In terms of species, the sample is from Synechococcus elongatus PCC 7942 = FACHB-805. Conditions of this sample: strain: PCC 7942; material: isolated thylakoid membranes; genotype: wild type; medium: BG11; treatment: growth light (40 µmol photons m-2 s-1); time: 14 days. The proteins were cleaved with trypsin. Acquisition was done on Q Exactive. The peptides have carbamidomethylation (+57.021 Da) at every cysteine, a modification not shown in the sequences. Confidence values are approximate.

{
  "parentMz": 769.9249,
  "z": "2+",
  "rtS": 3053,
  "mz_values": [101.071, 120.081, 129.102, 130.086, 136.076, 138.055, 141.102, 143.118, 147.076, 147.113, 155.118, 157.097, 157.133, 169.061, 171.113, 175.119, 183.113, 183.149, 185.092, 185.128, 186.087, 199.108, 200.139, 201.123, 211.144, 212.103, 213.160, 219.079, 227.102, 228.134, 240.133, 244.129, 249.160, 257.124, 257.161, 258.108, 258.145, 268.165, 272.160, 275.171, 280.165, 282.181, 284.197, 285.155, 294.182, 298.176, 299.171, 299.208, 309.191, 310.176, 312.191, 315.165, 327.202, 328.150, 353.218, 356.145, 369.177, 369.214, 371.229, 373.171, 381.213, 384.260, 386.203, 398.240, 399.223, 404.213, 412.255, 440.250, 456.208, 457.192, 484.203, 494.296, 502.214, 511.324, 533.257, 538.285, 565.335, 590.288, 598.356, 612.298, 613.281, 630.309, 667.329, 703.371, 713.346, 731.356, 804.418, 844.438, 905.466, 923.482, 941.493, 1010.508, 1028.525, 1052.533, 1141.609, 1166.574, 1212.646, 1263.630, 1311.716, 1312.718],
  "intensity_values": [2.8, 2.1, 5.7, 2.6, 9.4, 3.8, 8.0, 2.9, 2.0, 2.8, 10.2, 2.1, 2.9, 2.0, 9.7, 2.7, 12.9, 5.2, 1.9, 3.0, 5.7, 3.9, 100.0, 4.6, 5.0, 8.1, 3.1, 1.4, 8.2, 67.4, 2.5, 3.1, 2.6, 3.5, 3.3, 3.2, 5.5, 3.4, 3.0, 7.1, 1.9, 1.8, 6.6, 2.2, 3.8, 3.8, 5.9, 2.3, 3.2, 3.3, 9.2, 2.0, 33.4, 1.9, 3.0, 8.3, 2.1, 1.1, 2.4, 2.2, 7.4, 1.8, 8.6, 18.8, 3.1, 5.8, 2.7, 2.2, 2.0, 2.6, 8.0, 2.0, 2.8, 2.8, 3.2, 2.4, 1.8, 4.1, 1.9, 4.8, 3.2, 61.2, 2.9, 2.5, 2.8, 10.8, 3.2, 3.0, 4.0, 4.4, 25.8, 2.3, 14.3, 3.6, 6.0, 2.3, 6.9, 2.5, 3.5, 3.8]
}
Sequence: NIVALSPLTPEEQK
Confidence in the match: 99%
Other contenders: n/a
Modified residues: none; Precursor mass error: +0.0 ppm; Matched intensity: 82%; Bond coverage: 12 of 13; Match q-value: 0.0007; Peptide ends: one end was not made by the enzyme
Assigned peaks: 200.139 -> a2 | 228.134 -> b2 | 630.309 -> y5 | 327.202 -> b3 | 941.493 -> y8 | 398.240 -> b4 | 1028.525 -> y9 | 183.113 -> internal-LS-H2O | 731.356 -> y6 | 171.113 -> internal-VA | 312.191 -> internal-PLT | 386.203 -> y3-H2O | 356.145 -> internal-PEE | 227.102 -> internal-PE | 484.203 -> internal-PEEQ | 381.213 -> b4-NH3 | 275.171 -> y2 | 1212.646 -> y11 | 284.197 -> internal-IVA | 1141.609 -> y10 | 404.213 -> y3 | 129.102 -> y1-H2O | 258.145 -> y2-NH3 | 183.149 -> internal-PL-CO | 211.144 -> internal-PL | 612.298 -> y5-H2O | 201.123 -> internal-LS | 923.482 -> y8-H2O | 199.108 -> internal-TP | 294.182 -> internal-PLT-H2O | 1312.718 -> y12 13C | 298.176 -> internal-LSP | 1311.716 -> y12 | 257.161 -> y2-H2O | 310.176 -> b3-NH3 | 258.108 -> internal-EQ | 309.191 -> b3-H2O | 613.281 -> y5-NH3 | 533.257 -> y4 | 213.160 -> internal-IV | 399.223 -> internal-SPLT | 844.438 -> y7 | 185.128 -> internal-AL | 272.160 -> internal-ALS | 143.118 -> internal-VA-CO | 157.133 -> internal-AL-CO | 667.329 -> internal-PLTPEE | 713.346 -> y6-H2O | 101.071 -> immonium Q | 511.324 -> b5 | 147.113 -> y1 | 130.086 -> y1-NH3 | 457.192 -> internal-TPEE | 371.229 -> internal-VALS | 538.285 -> internal-PLTPE | 299.208 -> a3 | 1010.508 -> y9-H2O | 157.097 -> internal-SP-CO | 494.296 -> b5-NH3 | 185.092 -> internal-SP | 328.150 -> internal-TPE | 280.165 -> internal-LSP-H2O | 598.356 -> b6 | 369.214 -> internal-ALSP